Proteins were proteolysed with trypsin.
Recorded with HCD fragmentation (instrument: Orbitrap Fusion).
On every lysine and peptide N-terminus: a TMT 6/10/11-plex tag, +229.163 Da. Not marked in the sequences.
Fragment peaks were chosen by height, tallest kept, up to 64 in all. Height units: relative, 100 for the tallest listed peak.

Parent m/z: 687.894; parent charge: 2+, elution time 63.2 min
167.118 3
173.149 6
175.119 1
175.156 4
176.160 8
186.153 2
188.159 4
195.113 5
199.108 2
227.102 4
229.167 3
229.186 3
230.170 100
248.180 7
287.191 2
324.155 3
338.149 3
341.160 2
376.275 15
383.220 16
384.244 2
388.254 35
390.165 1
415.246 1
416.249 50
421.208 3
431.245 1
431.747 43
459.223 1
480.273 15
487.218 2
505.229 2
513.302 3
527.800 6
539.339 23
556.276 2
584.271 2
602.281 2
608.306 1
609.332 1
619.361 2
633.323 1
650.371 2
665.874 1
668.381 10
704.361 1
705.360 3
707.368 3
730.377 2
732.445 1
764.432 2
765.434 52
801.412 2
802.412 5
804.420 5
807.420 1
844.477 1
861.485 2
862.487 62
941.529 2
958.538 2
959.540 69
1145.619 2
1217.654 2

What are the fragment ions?
230.170 (tag ion), 959.540 (y6), 862.487 (y5), 765.434 (y4), 416.249 (b1), 431.747 (y5^2+), 388.254 (a1), 539.339 (y2), 383.220 (y4^2+), 376.275 (y1), 480.273 (y6^2+), 668.381 (y3), 195.113 (int PP), 227.102 (int PE), 167.118 (int PP-CO), 421.208 (int PPPE), 513.302 (b2), 324.155 (int PPE), 584.271 (int PPPEY), 487.218 (int PPEY), 199.108 (int PE-CO), 650.371 (y3-H2O), 941.529 (y6-H2O), 844.477 (y5-H2O), 390.165 (int PEY)

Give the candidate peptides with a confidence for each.
WPPPEYK
How sure: 99%

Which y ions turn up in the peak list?
y1, y2, y3, y4, y5 and y6.

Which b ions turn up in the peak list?
b1 and b2.

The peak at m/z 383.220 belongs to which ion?
That peak, m/z 383.220, is y4^2+: the last 4 residues (PEYK), charge 2+.

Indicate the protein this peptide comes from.
Uncharacterized protein, isoform M (CG8154, M9PF57), residues 1324 to 1330 (other genes whose proteins hold it: 8).